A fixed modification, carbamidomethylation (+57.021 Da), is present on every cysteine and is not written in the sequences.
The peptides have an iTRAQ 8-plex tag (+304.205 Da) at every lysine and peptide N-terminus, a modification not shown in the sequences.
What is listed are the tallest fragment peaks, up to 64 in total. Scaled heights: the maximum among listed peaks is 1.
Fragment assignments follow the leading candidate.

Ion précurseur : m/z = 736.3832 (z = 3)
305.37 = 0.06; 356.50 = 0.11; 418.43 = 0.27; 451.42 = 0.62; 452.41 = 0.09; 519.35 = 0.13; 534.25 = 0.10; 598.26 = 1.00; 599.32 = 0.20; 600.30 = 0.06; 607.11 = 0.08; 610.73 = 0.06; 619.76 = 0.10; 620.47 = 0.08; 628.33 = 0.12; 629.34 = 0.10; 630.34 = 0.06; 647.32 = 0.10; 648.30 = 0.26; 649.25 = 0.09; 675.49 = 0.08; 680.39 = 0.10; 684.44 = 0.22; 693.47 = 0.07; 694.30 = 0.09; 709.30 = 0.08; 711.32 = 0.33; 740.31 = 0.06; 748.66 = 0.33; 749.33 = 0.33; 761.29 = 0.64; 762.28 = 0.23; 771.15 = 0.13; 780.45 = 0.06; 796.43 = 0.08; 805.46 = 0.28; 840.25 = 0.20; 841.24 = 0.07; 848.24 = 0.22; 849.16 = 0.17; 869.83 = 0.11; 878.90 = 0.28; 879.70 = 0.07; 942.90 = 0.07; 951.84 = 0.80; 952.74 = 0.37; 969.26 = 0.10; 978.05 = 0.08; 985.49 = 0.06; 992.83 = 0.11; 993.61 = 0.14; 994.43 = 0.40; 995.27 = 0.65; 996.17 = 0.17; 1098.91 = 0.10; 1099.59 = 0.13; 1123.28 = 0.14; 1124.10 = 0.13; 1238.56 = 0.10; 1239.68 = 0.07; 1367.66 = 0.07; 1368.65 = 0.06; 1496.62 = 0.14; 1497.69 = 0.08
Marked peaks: 418.43 [b1]; 451.42 [y1]; 452.41 [y1 isotope]; 519.35 [b2]; 598.26 [y2]; 599.32 [y2 isotope]; 607.11 [y7++]; 610.73 [b8-H2O++]; 619.76 [b8++]; 648.30 [b3]; 649.25 [b3 isotope]; 675.49 [b9-H2O++]; 680.39 [y8++]; 684.44 [b9++]; 693.47 [y3-H2O]; 694.30 [y3-NH3]; 711.32 [y3]; 748.66 [b10++]; 761.29 [b4]; 762.28 [b4 isotope]; 780.45 [y10++]; 796.43 [b11-H2O++]; 805.46 [b11++]; 840.25 [y4]; 841.24 [y4 isotope]; 848.24 [b5]; 869.83 [b12-H2O++]; 878.90 [b12++]; 969.26 [y5]; 995.27 [b6]; 996.17 [b6 isotope]; 1238.56 [b8]; 1239.68 [b8 isotope]; 1367.66 [b9]; 1368.65 [b9 isotope]; 1496.62 [b10]; 1497.69 [b10 isotope]
Best candidate: LTELSM[Oxidation]QDEELM[Oxidation]K, 99%
PTMs: oxidation on M6 and oxidation on M12
Elemental formula: C79[13C]14H159N21[15N]2O33S2
Mass error: -2.0 ppm
Matched intensity: 65%
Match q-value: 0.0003
Stretches of unproven order: Q7-D8

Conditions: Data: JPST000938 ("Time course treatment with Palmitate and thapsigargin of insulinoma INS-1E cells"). Species sampled: Rattus rattus. Sample conditions: material: INS-1E insulinoma cells; strain: INS-1E. The sample was digested using trypsin. Instrument: LTQ Orbitrap Velos, CID. Fragment m/z values are accurate only to about 0.5.